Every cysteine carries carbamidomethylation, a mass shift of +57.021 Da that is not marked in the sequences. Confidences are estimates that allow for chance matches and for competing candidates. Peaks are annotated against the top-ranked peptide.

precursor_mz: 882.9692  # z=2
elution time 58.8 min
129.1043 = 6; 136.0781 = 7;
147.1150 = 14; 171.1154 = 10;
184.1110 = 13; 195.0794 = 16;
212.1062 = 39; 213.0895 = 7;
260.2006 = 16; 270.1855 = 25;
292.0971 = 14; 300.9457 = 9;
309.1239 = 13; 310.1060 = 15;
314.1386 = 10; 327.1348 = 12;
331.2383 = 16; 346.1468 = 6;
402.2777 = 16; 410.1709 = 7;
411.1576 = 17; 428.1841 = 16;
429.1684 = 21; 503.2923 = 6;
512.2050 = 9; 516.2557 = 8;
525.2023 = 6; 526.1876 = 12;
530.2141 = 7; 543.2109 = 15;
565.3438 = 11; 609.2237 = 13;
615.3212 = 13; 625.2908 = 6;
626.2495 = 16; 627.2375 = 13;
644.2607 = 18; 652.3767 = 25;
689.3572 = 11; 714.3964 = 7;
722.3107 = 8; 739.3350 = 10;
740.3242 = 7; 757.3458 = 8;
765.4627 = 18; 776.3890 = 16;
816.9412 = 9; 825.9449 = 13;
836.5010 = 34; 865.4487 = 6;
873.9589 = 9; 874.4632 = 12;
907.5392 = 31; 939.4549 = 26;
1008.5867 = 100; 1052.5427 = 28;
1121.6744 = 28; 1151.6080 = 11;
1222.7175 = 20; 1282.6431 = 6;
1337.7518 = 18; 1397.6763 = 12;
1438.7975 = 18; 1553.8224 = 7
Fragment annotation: y1 +K = 147.1150, y2 +L = 260.2006, y3 +A = 331.2383, y4 +A = 402.2777, y5 +Y = 565.3438, y6 +S = 652.3767, y7 +L = 765.4627, y8 +A = 836.5010, y9 +A = 907.5392, y10 +T = 1008.5867, y11 +I = 1121.6744, y12 +T = 1222.7175, y13 +D = 1337.7518, y14 +T = 1438.7975, y15 +D = 1553.8224, y16++ +P = 825.9449, b2 +NP = 212.1062, b3 +D = 327.1348, b4 +T = 428.1841, b5 +D = 543.2109, b6 +T = 644.2607, b7 +I = 757.3458, y1-H2O = 129.1043, y16-H2O++ = 816.9412, b2-NH3 = 195.0794, b3-H2O = 309.1239, b3-NH3 = 310.1060, b4-H2O = 410.1709, b4-NH3 = 411.1576, b5-H2O = 525.2023, b5-NH3 = 526.1876, b6-H2O = 626.2495, b6-NH3 = 627.2375, b7-H2O = 739.3350, b7-NH3 = 740.3242, a2 = 184.1110, precursor-H2O++ = 873.9589, internal-PD = 213.0895, internal-PDT = 314.1386, internal-PDTD = 429.1684, internal-PDTDT = 530.2141, immonium Y = 136.0781, precursor-H2O++ M+1 = 874.4632
Call: NPDTDTITAALSYAALK (almost certain)
Mods: none
Monoisotopic mass: 1763.8941 Da
Error: +16.8 ppm
Cleavages seen: 16 of 16
Neutral mass: 1763.924 Da
Probable co-eluting peptide: GLVVDMVIYSGEGADIK, 2+, precursor 883.47. Ions: b2 = 171.1154, b3 = 270.1855, y5 = 503.2923, y7 = 689.3572, b7 = 714.3964, y8 = 776.3890, y9 = 939.4549, y10 = 1052.5427, y11 = 1151.6080, y13 = 1397.6763

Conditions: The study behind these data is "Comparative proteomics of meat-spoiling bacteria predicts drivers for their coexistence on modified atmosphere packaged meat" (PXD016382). Conditions of this sample: material: bacterial cells; medium: meat simulation medium; time: exponential growth phase. Peptides were produced with trypsin as the protease. Precursors were fragmented using HCD; instrument: Q Exactive HF-X.